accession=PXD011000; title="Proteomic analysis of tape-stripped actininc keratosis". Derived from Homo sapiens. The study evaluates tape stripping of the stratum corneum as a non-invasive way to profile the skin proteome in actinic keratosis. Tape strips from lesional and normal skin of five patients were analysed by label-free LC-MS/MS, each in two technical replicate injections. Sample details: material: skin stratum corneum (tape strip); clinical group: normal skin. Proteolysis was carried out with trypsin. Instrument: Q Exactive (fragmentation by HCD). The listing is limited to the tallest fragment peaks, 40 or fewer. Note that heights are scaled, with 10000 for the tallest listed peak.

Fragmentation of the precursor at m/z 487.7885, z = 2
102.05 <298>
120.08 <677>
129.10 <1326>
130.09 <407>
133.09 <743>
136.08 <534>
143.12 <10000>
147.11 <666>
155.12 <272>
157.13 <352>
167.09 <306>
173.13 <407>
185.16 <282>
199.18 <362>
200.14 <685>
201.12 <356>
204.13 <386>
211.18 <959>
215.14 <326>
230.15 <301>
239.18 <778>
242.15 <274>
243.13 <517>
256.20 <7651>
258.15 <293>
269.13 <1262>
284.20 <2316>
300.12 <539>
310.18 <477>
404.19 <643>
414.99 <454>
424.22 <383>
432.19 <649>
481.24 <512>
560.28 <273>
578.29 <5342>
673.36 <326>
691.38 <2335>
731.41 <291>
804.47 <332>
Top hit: [+57.0215]-LLIPGNYK
Certainty: 85%
Could also be: none close
Chemical formula: C46H75N11O12
Calculated mass: 973.5597 Da
Mass error: +2.8 ppm
Share of listed intensity explained: 75%
Backbone bonds with an ion: 7 of 7
From protein: Carboxypeptidase E (CPE, P16870)
Position in protein: 413-420
Fragment annotation:
* 129.10 = y1-H2O
* 130.09 = y1-NH3
* 136.08 = imm(Y)
* 143.12 = a1
* 147.11 = y1
* 256.20 = a2
* 269.13 = PGN internal
* 284.20 = b2
* 310.18 = y2
* 424.22 = y3
* 432.19 = PGNY internal
* 481.24 = y4
* 578.29 = y5
* 691.38 = y6
* 804.47 = y7